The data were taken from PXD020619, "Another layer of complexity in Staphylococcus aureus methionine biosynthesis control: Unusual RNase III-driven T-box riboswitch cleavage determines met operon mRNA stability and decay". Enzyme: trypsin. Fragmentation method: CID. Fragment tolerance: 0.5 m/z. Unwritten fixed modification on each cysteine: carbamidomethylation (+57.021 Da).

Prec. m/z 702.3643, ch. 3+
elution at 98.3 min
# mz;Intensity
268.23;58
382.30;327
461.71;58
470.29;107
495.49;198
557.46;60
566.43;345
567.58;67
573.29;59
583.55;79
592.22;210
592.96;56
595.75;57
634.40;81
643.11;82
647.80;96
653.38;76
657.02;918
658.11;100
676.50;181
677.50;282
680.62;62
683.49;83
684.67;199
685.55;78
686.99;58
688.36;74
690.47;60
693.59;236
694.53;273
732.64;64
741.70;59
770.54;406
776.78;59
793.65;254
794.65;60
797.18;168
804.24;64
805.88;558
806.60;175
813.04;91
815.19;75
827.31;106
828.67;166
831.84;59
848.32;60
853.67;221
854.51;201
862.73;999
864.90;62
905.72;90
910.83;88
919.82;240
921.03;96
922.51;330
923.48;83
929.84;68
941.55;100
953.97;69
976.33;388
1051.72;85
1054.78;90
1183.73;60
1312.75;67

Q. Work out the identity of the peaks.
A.
  268.23 y2
  382.30 y3
  495.49 y4
  566.43 y5
  567.58 y5 iso1
  592.22 b10 2+
  647.80 b11-H2O 2+
  657.02 b11 2+
  676.50 y6-H2O
  677.50 y6-NH3
  694.53 y6
  770.54 b13 2+
  793.65 y7
  794.65 y7 iso1
  797.18 b14-H2O 2+
  805.88 b14 2+
  853.67 b15-H2O 2+
  862.73 b15 2+
  919.82 b16 2+
  922.51 y8
  929.84 y16 2+
  941.55 b8
  976.33 b17 2+
  1051.72 y9
  1183.73 b10
  1312.75 b11

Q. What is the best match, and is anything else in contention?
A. {"SCLNHIESLEEVQALNLK(+8)": 0.99}